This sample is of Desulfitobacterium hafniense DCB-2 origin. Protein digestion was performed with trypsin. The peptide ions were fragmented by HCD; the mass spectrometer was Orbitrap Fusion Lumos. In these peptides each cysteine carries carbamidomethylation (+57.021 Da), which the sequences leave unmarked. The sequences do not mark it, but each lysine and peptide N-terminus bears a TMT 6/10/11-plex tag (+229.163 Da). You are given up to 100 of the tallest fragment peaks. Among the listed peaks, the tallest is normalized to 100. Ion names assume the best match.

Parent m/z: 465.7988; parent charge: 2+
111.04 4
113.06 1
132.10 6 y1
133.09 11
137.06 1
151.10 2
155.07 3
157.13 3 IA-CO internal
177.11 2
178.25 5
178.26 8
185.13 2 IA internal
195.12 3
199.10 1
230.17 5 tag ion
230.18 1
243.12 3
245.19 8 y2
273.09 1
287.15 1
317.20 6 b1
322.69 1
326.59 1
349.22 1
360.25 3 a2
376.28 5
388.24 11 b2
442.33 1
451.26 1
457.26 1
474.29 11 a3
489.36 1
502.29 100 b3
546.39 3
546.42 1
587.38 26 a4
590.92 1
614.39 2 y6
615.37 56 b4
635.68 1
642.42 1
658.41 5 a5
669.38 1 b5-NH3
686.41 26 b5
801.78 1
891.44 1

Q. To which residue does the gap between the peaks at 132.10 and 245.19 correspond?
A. Gap 113.09: leucine or isoleucine (L/I), residue mass 113.08.

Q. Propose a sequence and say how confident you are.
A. SANIALL - high

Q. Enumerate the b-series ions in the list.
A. b1, b2, b3, b4 and b5.

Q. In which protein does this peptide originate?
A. Large ribosomal subunit protein uL2 (rplB, B8G1W9), residues 88 to 94.

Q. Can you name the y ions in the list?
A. y1, y2 and y6.